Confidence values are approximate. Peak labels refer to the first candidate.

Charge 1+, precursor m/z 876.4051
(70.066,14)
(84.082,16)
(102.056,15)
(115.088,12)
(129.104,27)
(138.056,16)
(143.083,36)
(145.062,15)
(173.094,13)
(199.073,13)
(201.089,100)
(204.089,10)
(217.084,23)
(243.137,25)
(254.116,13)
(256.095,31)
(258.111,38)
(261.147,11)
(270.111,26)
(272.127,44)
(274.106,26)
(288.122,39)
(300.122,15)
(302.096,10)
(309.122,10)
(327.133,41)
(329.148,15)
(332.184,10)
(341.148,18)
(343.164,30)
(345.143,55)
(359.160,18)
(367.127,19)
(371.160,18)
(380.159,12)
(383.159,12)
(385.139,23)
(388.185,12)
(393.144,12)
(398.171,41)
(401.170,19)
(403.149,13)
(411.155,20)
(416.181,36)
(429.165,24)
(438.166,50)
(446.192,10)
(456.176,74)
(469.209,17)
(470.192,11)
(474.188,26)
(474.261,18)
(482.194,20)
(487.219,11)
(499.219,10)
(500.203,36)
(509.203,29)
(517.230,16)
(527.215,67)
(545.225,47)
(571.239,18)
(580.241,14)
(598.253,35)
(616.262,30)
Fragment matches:
y2+: 261.147
y3+: 332.184
b2+: 201.089
b3+: 258.111
b4+: 345.143
b5+: 474.188
b6+: 545.225
b7+: 616.262
y2-H2O+: 243.137
b4-H2O+: 327.133
b5-H2O+: 456.176
b6-H2O+: 527.215
b7-H2O+: 598.253
a2+: 173.094
a5+: 446.192
a6+: 517.230
internal-EAA-H2O: 254.116
internal-EGS-H2O: 256.095
internal-SEA-H2O: 270.111
internal-EAA: 272.127
internal-EGS: 274.106
internal-SEA: 288.122
internal-SEAA: 359.160
internal-EAAE: 401.170
internal-EGSE: 403.149
immonium E: 102.056
ID: AEGSEAAEL
Certainty: 85%
Runners-up: AESQEAEL (10%)
More than one peptide fits the precursor and some of the fragments.
Modifications: none
Chemical formula: C35H57N9O17
Precursor mass error: +12.1 ppm
Backbone bonds with an ion: 6 of 8
Source protein: ATP-binding cassette sub-family F member 3 (ABCF3, Q9NUQ8)
Residues: 280-288
Organism: Homo sapiens
Neutral mass: 875.398 Da
Order not fixed by the main ion series: A1-E2, E8-L9

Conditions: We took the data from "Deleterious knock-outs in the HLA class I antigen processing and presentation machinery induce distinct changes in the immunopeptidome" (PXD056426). The sample was prepared from Homo sapiens. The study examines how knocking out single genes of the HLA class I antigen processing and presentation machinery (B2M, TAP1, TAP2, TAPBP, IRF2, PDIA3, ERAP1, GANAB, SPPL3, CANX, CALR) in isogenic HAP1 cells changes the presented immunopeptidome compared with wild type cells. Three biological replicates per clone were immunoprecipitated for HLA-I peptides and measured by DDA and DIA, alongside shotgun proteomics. Sample conditions: strain: HAP1; material: cultured cells; extract: HLA class I immunopeptides (W6/32 immunoprecipitation). Enzyme field: none; sample not digested. Spectra were acquired by HCD fragmentation; the instrument was Q Exactive HF.